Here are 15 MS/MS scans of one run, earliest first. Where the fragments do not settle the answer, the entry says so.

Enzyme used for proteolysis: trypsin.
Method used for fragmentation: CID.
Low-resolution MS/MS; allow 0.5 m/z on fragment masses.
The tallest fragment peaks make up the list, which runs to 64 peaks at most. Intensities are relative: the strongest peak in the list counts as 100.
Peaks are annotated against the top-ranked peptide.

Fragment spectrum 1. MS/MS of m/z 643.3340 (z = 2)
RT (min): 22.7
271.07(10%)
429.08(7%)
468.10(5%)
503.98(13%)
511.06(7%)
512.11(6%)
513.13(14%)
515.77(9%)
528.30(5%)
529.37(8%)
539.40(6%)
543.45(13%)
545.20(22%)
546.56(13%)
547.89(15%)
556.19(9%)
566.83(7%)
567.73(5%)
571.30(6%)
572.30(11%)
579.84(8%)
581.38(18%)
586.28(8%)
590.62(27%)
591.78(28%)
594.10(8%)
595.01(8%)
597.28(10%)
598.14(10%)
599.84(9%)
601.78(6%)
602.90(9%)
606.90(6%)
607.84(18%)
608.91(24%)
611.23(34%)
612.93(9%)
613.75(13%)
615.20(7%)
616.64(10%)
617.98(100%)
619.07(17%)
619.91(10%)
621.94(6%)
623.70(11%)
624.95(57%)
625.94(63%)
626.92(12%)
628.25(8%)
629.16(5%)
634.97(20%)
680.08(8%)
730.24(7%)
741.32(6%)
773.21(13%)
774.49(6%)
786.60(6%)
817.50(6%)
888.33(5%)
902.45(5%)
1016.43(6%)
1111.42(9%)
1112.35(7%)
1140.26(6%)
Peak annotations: 545.20 y(5)+; 773.21 y(7)+ +EV; 902.45 y(8)+ +E; 586.28 y(10)++ +RL; 271.07 b(2)+ +[Carbamidomethyl]-GR; 513.13 b(4)+ +LE; 741.32 b(6)+ +EV; 1111.42 b(10)+; 556.19 b(10)++; 528.30 y(5)-NH3+; 1112.35 b(10)+ M+1
Proposed sequence: [Carbamidomethyl]-GRLEEVGNQAR
Posterior probability: 45%
Lower-ranked matches: none close

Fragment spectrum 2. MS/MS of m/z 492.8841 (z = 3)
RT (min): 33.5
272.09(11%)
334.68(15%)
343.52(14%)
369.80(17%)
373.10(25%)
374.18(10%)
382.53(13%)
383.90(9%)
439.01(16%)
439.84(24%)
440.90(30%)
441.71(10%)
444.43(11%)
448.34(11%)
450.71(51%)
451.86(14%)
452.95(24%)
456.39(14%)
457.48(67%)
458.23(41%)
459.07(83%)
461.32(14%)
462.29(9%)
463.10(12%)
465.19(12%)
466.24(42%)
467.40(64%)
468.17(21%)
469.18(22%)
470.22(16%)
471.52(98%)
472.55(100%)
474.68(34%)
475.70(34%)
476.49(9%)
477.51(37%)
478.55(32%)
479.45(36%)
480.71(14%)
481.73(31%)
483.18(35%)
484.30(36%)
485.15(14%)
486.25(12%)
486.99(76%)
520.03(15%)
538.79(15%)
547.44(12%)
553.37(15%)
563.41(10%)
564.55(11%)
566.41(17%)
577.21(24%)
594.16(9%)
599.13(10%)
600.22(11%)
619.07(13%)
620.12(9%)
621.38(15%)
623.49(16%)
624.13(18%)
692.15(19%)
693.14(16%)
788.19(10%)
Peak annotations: 272.09 y(2)+ +PR; 373.10 y(3)+ +T; 520.03 y(4)+ +F; 577.21 y(5)+ +G; 692.15 y(6)+ +D; 439.84 y(8)++ +SV; 599.13 b(4)+; 450.71 b(7)++ +SVD; 486.99 precursor-H2O+++
Proposed sequence: [Carbamidomethyl]-M[Oxidation]C[Carbamidomethyl]HPSVDGFTPR
Posterior probability: 25%
Lower-ranked matches: M[Oxidation]C[Carbamidomethyl]H[Carbamidomethyl]PSVDGFTPR (5%)
The site of the modification is ambiguous.

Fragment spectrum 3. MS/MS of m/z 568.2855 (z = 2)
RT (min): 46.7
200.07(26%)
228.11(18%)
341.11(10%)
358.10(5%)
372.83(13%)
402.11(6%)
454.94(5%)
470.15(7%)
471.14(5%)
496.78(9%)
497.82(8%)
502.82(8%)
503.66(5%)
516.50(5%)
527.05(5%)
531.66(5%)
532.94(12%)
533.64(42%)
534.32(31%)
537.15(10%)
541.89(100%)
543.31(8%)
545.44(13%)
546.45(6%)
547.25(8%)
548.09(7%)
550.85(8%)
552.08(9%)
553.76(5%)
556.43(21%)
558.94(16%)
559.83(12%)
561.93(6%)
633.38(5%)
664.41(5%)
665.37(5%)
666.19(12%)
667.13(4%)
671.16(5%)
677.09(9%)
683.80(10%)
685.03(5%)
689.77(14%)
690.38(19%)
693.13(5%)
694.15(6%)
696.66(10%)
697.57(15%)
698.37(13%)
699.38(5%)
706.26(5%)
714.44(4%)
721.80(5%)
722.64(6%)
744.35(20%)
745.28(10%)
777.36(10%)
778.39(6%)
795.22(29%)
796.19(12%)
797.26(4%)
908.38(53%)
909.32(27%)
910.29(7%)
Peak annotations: 537.15 y(4)+; 666.19 y(5)+ +E; 795.22 y(6)+ +E; 908.38 y(7)+ +L; 228.11 b(2)+ +[Carbamidomethyl]-GL; 341.11 b(3)+ +L; 470.15 b(4)+ +E; 200.07 a(2)+; 667.13 y(5)+ M+1; 796.19 y(6)+ M+1; 909.32 y(7)+ M+1
Proposed sequence: [Carbamidomethyl]-GLLEEDFQK
Posterior probability: 60%
Lower-ranked matches: none close

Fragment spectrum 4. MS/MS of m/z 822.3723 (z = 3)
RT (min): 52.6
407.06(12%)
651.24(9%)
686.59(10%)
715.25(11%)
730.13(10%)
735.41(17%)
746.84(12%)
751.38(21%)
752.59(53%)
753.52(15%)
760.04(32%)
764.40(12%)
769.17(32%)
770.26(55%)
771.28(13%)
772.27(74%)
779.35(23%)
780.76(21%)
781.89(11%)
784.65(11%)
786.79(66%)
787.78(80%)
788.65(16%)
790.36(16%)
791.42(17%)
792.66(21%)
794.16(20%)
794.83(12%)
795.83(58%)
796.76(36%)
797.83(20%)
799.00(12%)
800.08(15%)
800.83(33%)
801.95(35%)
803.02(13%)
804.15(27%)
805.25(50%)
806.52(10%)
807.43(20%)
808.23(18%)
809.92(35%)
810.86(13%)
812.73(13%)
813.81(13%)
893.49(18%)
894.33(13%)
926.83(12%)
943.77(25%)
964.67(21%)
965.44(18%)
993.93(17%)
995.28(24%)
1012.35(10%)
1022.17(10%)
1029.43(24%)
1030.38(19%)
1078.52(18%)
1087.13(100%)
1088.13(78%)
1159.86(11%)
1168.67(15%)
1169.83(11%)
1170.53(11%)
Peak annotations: 801.95 b(13)++; 1029.43 b(18)++
Proposed sequence: [Carbamidomethyl]-EFPNPEMFDPGHFLNGNGNFK
Posterior probability: 30%
Lower-ranked matches: none close

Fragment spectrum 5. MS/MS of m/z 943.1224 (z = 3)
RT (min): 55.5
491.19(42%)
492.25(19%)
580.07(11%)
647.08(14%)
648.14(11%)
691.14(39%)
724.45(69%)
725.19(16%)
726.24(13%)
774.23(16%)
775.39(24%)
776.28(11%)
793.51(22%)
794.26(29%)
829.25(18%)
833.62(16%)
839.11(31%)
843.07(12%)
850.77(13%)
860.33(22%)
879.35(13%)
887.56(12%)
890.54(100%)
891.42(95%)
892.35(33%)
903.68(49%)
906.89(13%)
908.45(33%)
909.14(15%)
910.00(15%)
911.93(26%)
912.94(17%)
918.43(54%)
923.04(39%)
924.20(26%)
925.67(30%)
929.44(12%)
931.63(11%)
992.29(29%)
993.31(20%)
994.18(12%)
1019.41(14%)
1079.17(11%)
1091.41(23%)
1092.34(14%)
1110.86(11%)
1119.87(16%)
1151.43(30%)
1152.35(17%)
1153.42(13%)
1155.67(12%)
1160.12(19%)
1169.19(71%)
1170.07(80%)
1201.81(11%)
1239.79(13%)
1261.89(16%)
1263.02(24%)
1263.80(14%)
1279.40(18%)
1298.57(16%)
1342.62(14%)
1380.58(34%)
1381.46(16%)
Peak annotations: 491.19 y(4)+; 992.29 y(9)+; 1091.41 y(10)+ +V; 724.45 y(13)++ +PC[Carbamidomethyl]V; 839.11 y(15)++ +QT; 1151.43 b(11)+; 1380.58 b(13)+ +QT; 918.43 b(17)++; 1119.87 b(21)++; 1169.19 b(22)++ +V; 1160.12 b(22)-H2O++; 691.14 y(19)+++ or b(13)++; 993.31 y(9)+ M+1; 1092.34 y(10)+ M+1; 1152.35 b(11)+ M+1; 1381.46 b(13)+ M+1
Proposed sequence: [Carbamidomethyl]-VAAVETEHGSIQTPC[Carbamidomethyl]VVNC[Carbamidomethyl]AGVWASK
Posterior probability: 20%
Lower-ranked matches: VAAVETEH[Carbamidomethyl]GSIQTPC[Carbamidomethyl]VVNC[Carbamidomethyl]AGVWASK (5%)
The site of the modification is ambiguous.

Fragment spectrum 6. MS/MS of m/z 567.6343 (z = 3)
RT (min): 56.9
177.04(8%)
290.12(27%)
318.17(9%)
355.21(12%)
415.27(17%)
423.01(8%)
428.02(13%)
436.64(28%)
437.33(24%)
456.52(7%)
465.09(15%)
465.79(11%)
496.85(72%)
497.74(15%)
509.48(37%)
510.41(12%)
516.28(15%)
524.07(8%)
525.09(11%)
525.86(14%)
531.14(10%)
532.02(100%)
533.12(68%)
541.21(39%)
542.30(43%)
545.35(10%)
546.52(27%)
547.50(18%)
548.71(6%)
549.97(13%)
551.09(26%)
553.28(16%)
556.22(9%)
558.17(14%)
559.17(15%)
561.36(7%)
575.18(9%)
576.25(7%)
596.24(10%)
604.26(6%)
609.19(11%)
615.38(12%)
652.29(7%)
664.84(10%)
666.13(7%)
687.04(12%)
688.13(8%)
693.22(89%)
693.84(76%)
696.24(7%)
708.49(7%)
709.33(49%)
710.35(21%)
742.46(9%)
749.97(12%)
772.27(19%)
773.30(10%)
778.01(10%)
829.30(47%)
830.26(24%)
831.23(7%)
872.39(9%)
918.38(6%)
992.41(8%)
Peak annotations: 609.19 y(5)+; 772.27 y(6)+ +Y; 829.30 y(7)+ +G; 415.27 y(7)++; 992.41 y(8)+ +Y; 496.85 y(8)++; 553.28 y(9)++ +L; 525.09 b(4)+; 596.24 b(5)+ +A; 709.33 b(6)+ +L; 355.21 b(6)++; 872.39 b(7)+ +Y; 436.64 b(7)++; 465.09 b(8)++ +G; 604.26 b(10)++ +YD; 742.46 b(12)++ +YL; 778.01 b(13)++ +A; 710.35 b(6)+ M+1; 773.30 y(6)+ M+1; 830.26 y(7)+ M+1
Proposed sequence: [Carbamidomethyl]-KPLEALYGYDYLAK
Posterior probability: 45%
Lower-ranked matches: KPLE[Carbamidomethyl]ALYGYDYLAK (10%); K[Carbamidomethyl]PLEALYGYDYLAK (10%)
The site of the modification is ambiguous.

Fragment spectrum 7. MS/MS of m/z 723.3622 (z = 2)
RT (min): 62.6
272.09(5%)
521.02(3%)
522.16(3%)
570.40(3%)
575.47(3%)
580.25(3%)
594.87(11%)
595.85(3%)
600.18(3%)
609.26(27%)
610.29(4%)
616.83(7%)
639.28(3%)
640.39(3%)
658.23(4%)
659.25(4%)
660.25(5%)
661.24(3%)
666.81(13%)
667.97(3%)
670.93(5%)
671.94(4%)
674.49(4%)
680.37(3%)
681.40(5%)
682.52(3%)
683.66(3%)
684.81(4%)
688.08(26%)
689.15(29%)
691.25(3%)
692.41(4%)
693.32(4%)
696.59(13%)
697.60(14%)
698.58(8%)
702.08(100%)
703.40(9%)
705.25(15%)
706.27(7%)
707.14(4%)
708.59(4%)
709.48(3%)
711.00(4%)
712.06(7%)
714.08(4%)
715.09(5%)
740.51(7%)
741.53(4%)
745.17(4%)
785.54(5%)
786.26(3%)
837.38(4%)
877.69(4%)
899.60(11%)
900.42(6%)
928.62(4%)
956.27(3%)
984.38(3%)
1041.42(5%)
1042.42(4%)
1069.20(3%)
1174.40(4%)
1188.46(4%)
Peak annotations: 272.09 y(2)+ +PR; 984.38 y(8)+; 1041.42 y(9)+ +G; 1188.46 y(10)+ +F; 594.87 y(10)++; 1174.40 b(10)+; 705.25 y(6)-NH3+; 609.26 y(5)+ or b(5)+; 1042.42 y(9)+ M+1
Proposed sequence: [Carbamidomethyl]-AEFGFDLSHIPR
Posterior probability: 65%
Lower-ranked matches: AE[Carbamidomethyl]FGFDLSHIPR (5%)
The site of the modification is ambiguous.

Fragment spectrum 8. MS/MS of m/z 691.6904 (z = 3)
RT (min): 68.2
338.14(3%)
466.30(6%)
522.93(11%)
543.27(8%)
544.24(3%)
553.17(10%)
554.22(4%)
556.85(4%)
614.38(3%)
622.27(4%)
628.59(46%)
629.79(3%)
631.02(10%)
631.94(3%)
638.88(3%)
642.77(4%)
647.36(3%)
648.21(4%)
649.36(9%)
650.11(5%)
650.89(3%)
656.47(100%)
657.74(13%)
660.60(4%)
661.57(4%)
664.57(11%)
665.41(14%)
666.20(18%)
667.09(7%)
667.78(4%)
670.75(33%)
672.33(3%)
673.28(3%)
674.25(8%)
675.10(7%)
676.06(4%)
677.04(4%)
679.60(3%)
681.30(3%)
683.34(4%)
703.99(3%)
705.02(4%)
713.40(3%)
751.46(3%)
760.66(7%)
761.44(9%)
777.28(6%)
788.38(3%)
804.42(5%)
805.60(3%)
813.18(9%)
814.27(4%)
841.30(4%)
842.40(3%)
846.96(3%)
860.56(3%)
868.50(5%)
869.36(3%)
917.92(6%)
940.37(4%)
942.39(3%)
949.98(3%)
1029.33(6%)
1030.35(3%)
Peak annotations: 338.14 y(2)+ +YR; 553.17 y(4)+ +SQ; 666.20 y(5)+ +L; 813.18 y(6)+ +F; 942.39 y(7)+ +E; 1029.33 y(8)+ +S; 664.57 y(10)++ +WL; 522.93 b(8)++; 631.02 b(10)++ +SE; 554.22 y(4)+ M+1; 667.09 y(5)+ M+1; 814.27 y(6)+ M+1; 1030.35 y(8)+ M+1
Proposed sequence: [Carbamidomethyl]-IHKPDPWLSEFLSQYR
Posterior probability: 55%
Lower-ranked matches: IH[Carbamidomethyl]KPDPWLSEFLSQYR (10%)
The site of the modification is ambiguous.

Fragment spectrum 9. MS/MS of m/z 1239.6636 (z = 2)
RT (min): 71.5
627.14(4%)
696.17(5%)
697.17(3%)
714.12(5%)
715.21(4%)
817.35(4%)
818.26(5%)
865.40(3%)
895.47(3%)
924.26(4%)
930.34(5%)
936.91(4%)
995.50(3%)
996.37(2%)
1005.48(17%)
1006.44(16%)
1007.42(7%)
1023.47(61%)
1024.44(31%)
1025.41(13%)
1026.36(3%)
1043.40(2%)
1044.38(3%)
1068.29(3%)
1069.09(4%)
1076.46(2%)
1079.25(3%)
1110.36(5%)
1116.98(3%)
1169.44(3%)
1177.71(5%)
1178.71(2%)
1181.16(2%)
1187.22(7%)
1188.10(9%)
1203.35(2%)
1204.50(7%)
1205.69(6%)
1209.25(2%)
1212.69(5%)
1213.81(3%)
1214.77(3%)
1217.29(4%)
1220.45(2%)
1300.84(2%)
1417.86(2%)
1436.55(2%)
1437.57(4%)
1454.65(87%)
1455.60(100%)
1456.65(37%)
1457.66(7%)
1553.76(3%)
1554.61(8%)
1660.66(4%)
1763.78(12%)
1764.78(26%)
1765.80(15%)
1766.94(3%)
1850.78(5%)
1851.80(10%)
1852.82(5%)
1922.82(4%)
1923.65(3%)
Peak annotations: 817.35 y(7)+; 930.34 y(8)+ +I; 1043.40 y(9)+ +I; 1454.65 y(14)+; 1553.76 y(15)+ +V; 1763.78 y(17)+ +PL; 1850.78 y(18)+ +S; 627.14 b(7)+; 714.12 b(8)+ +S; 924.26 b(10)+ +PL; 1023.47 b(11)+ +V; 1660.66 b(18)+; 1436.55 y(14)-H2O+; 1437.57 y(14)-NH3+; 696.17 b(8)-H2O+; 1005.48 b(11)-H2O+; 995.50 a(11)+; 1024.44 b(11)+ M+1
Proposed sequence: GIEGAQASPLVPGAGEIINTDNIIK isolated at M+1
Posterior probability: 90%
Lower-ranked matches: none close
Elemental formula: C108H181N29O37
Calculated monoisotopic mass: 2476.3173 Da

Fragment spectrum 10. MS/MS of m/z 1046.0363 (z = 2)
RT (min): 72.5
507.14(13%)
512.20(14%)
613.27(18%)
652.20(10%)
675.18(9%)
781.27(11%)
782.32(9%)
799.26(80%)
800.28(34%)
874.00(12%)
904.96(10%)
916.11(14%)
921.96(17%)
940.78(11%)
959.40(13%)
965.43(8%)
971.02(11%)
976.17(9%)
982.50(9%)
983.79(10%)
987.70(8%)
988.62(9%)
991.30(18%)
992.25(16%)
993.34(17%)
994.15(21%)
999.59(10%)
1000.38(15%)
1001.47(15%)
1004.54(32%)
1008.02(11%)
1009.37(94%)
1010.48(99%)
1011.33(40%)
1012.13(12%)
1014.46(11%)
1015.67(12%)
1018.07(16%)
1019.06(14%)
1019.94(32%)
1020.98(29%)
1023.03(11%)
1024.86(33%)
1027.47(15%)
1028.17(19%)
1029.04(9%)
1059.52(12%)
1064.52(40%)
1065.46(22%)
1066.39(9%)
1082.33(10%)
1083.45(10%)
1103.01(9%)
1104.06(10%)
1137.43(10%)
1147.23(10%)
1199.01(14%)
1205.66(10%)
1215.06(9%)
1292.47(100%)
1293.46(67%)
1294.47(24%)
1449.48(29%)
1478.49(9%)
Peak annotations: 507.14 y(4)+; 1009.37 y(8)+; 1292.47 y(11)+ +PSV; 1478.49 y(13)+ +GE; 512.20 b(4)+; 613.27 b(5)+ +T; 799.26 b(7)+ +GE; 1082.33 b(10)+ +PSV; 991.30 y(8)-H2O+; 652.20 b(6)-H2O+; 781.27 b(7)-H2O+; 965.43 b(9)-H2O+; 1064.52 b(10)-H2O+; 800.28 b(7)+ M+1; 1065.46 b(10)-H2O+ M+1; 1293.46 y(11)+ M+1
Proposed sequence: [Carbamidomethyl]-ILIDTGEPSVPEYISC[Carbamidomethyl]LK
Posterior probability: 35%
Lower-ranked matches: none close

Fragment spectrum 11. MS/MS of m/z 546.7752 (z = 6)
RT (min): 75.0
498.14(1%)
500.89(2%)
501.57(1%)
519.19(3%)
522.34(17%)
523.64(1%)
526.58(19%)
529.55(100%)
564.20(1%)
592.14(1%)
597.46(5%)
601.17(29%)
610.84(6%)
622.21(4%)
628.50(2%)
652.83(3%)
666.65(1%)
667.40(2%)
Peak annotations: -
Proposed sequence: not identified

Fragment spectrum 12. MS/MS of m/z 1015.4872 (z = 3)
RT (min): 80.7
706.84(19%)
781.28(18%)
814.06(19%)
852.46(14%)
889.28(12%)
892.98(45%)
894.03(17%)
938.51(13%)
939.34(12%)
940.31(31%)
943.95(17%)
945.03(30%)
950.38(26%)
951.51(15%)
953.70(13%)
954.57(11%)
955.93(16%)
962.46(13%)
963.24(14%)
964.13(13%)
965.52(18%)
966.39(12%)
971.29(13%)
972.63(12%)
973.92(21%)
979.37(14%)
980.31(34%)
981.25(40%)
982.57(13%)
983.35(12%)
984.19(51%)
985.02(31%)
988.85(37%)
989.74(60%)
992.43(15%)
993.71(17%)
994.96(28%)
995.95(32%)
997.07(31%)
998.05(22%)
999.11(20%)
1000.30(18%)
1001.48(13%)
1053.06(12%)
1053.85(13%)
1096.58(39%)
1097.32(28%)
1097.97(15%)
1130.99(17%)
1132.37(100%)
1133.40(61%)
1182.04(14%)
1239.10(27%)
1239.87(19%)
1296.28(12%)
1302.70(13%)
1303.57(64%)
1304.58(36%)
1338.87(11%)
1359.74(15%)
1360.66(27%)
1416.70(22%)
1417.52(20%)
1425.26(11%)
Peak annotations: -
Proposed sequence: not identified

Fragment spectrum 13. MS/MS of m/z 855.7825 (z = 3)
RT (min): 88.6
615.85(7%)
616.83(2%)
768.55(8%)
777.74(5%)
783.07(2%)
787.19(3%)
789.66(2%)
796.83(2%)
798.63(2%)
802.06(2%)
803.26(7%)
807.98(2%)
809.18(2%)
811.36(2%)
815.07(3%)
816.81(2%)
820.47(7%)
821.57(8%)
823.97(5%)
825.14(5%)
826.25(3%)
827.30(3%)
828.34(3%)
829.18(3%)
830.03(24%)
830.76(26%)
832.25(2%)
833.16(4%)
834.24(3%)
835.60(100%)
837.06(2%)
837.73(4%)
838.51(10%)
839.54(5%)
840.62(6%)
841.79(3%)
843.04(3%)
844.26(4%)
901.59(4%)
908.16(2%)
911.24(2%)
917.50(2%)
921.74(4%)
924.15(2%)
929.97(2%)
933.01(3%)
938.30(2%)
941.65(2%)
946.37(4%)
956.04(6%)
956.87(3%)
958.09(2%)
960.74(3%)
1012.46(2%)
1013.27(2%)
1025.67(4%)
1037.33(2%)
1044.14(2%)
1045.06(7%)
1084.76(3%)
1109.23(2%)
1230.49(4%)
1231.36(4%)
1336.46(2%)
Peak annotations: 1230.49 y(9)+; 901.59 y(14)++
Proposed sequence: [Carbamidomethyl]-GIGLPVAVQC[Carbamidomethyl]VALPWQEELC[Carbamidomethyl]LR
Posterior probability: 20%
Lower-ranked matches: ALC[Carbamidomethyl]AEADRLQQSHPLSATQIQVK isolated at M+1 (15%)
Another sequence also explains some of the peaks.

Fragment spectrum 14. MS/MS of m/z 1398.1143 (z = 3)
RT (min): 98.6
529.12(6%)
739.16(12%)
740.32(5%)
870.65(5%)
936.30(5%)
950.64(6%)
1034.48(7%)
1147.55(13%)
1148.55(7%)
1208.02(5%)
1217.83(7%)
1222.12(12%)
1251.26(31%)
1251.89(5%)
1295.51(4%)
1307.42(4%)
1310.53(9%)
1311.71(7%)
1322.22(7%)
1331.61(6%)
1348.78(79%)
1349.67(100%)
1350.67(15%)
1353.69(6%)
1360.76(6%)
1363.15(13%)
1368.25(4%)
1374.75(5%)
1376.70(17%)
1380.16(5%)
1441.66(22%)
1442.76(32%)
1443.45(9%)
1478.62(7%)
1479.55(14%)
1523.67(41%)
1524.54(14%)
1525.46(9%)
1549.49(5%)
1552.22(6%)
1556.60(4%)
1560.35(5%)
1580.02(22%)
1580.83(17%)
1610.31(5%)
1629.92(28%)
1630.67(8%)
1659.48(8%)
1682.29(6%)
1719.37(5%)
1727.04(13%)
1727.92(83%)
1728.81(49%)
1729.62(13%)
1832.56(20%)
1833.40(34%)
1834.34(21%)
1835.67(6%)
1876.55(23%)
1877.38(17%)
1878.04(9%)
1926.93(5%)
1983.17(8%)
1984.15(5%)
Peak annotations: 1208.02 y(23)++; 1348.78 y(26)++ +PAN; 1441.66 y(28)++ +SV; 1523.67 y(29)++ +Y; 1580.02 y(30)++ +L; 1727.92 y(33)++ +PVV; 1832.56 y(35)++ +PI; 1222.12 y(35)+++; 1876.55 y(36)++ +S; 1251.26 y(36)+++; 1983.17 y(38)++ +DV; 529.12 b(5)+; 739.16 b(7)+ +PI; 1034.48 b(10)+ +PVV; 1147.55 b(11)+ +L; 1310.53 b(12)+ +Y; 740.32 b(7)+ M+1; 1148.55 b(11)+ M+1; 1311.71 b(12)+ M+1
Proposed sequence: [Carbamidomethyl]-VADVSPIPVVLYSVPANTGLELPVDAVVTLSQHPNIIGLK
Posterior probability: 35%
Lower-ranked matches: none close

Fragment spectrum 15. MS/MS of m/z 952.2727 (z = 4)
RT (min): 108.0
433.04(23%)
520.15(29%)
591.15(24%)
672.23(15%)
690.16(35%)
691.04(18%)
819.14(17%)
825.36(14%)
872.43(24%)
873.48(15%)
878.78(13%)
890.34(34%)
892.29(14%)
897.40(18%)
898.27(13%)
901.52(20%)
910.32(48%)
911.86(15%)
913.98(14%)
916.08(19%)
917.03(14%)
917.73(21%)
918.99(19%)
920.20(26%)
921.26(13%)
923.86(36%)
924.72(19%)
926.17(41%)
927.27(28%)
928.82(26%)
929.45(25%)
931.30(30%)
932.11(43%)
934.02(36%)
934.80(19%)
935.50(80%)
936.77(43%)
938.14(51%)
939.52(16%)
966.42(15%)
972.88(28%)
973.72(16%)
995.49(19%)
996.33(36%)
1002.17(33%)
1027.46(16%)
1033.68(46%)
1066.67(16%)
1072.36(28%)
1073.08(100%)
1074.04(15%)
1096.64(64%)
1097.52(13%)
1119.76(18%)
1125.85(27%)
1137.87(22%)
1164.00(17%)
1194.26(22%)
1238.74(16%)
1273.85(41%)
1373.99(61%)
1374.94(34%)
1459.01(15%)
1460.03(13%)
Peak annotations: 433.04 y(5)+; 520.15 y(6)+ +S; 591.15 y(7)+ +A; 690.16 y(8)+ +V; 890.34 y(10)+ +SL; 1137.87 b(21)++; 1273.85 b(24)++ +SLA; 1373.99 b(26)++ +SL; 935.50 b(27)+++ +G; 1459.01 b(28)++ +L; 972.88 b(28)+++; 1002.17 b(29)+++ +S; 672.23 y(8)-H2O+; 1194.26 y(25)-H2O++ or y(36)+++; 691.04 y(8)+ M+1
Proposed sequence: [Carbamidomethyl]-APSQLALFSVSDKTGLVEFARSLASLGLSLVASGGTAK
Posterior probability: 20%
Lower-ranked matches: APSQLALFSVSDKTGLVE[Carbamidomethyl]FARSLASLGLSLVASGGTAK (5%); APSQLALFSVSDK[Carbamidomethyl]TGLVEFARSLASLGLSLVASGGTAK (5%); APSQLALFSVSD[Carbamidomethyl]KTGLVEFARSLASLGLSLVASGGTAK (5%)
The site of the modification is ambiguous.